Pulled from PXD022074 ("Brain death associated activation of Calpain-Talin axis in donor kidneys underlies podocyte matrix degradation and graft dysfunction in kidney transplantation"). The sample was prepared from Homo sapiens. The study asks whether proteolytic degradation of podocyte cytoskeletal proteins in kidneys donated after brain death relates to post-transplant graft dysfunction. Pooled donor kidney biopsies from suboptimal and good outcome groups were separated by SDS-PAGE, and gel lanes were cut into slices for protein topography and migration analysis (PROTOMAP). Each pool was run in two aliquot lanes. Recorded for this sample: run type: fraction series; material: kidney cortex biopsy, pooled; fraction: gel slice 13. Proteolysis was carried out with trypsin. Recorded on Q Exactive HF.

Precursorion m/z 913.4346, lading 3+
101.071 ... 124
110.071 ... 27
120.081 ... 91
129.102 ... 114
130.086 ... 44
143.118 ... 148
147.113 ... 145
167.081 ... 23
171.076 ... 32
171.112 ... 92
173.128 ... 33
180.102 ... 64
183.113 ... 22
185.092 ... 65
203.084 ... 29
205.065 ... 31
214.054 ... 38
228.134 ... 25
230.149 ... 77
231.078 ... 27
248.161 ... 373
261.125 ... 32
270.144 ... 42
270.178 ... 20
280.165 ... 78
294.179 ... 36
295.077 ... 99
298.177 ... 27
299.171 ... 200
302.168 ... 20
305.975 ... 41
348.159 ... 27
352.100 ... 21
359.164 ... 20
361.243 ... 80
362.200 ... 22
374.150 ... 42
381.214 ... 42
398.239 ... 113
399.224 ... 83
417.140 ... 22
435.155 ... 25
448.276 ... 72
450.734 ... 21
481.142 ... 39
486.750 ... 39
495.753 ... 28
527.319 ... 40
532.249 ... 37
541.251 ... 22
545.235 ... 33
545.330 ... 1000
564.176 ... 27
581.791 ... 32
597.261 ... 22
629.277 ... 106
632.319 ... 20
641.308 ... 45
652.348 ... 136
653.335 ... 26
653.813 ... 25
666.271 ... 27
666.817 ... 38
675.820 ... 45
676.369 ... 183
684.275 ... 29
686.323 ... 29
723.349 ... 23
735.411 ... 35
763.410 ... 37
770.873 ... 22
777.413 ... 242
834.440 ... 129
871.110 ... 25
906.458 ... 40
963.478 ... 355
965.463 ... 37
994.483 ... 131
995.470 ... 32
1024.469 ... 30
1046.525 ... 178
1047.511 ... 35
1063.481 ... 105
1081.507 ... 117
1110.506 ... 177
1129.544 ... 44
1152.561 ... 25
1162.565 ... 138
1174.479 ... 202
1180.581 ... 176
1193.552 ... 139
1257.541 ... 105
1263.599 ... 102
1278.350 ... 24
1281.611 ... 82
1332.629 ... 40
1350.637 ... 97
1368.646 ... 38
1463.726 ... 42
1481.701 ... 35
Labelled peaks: 147.113 y1 | 248.161 y2 | 361.243 y3 | 448.276 y4 | 545.330 y5 | 676.369 y6 | 777.413 y7 | 906.458 y8 | 963.478 y9 | 1110.506 y10 | 1257.541 y11 | 629.277 y11 2+ | 171.112 b2 | 299.171 b3 | 398.239 b4 | 763.410 b7 | 834.440 b8 | 994.483 b9 | 1081.507 b10 | 541.251 b10 2+ | 1180.581 b11 | 1281.611 b12 | 641.308 b12 2+ | 1368.646 b13 | 129.102 y1-H2O | 130.086 y1-NH3 | 230.149 y2-H2O | 527.319 y5-H2O | 1193.552 y11-CH4SO | 1332.629 y24-NH3 2+ | 381.214 b4-NH3 | 1063.481 b10-H2O | 532.249 b10-H2O 2+ | 1162.565 b11-H2O | 581.791 b11-H2O 2+ | 1263.599 b12-H2O | 632.319 b12-H2O 2+ | 1350.637 b13-H2O | 675.820 b13-H2O 2+ | 1463.726 b14-H2O | 143.118 a2 | 735.411 a7 | 167.081 internal PS-H2O | 185.092 internal PS | 205.065 internal M(ox)G | 228.134 internal QV | 261.125 internal LM(ox) | 280.165 internal PSI-H2O | 295.077 internal M(ox)M(ox) | 298.177 internal PSI | 302.168 internal TSL | 348.159 internal SLM(ox) | 352.100 internal M(ox)M(ox)G | 399.224 internal PSIT | 435.155 internal M(ox)GET | 481.142 internal M(ox)M(ox)GE | 101.071 imm Q | 110.071 imm H
Leading candidate: GLQVVEHAC(cam)SVTSLM(ox)M(ox)GETMPSITK
Confidence in the match: firm, 99%
Calculated mass: 2737.2795 Da | Precursor error: +0.9 ppm | Bonds covered: 21 of 24 | Source protein: Methylmalonate-semialdehyde/malonate-semialdehyde dehydrogenase [acylating], mitochondrial (ALDH6A1, Q02252) | Position in protein: 141-165 | Taxon: Homo sapiens | Observed mass: 2737.282 Da